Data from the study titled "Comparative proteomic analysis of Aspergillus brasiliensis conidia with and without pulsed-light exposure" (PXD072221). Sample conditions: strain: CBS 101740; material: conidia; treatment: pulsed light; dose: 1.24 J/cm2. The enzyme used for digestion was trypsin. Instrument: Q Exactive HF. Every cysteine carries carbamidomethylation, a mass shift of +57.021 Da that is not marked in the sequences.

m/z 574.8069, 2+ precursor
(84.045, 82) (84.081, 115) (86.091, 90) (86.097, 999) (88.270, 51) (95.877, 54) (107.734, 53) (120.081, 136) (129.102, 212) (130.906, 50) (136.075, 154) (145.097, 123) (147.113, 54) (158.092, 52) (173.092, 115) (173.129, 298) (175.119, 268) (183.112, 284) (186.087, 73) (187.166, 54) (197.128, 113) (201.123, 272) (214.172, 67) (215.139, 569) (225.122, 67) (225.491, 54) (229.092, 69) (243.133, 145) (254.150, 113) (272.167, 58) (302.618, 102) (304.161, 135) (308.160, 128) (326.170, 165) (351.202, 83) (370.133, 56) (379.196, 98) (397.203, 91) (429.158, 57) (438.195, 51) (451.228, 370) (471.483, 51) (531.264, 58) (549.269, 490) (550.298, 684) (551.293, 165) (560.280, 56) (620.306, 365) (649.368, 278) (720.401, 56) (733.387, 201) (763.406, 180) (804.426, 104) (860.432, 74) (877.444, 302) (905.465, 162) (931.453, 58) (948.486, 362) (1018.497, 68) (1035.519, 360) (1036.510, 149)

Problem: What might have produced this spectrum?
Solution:
- LSANNVVFER | almost certain, 99%

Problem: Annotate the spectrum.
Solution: 175.119: y1, 304.161: y2, 451.228: y3, 550.298: y4, 649.368: y5, 763.406: y6, 877.444: y7, 948.486: y8, 1035.519: y9, 201.123: b2, 158.092: y1-NH3, 931.453: y8-NH3, 1018.497: y9-NH3, 183.112: b2-H2O, 254.150: b3-H2O, 173.129: a2, 186.087: int AN, 229.092: int NN, 84.045: Imm-E-H2O, 86.097: Imm-L/I, 120.081: Imm-F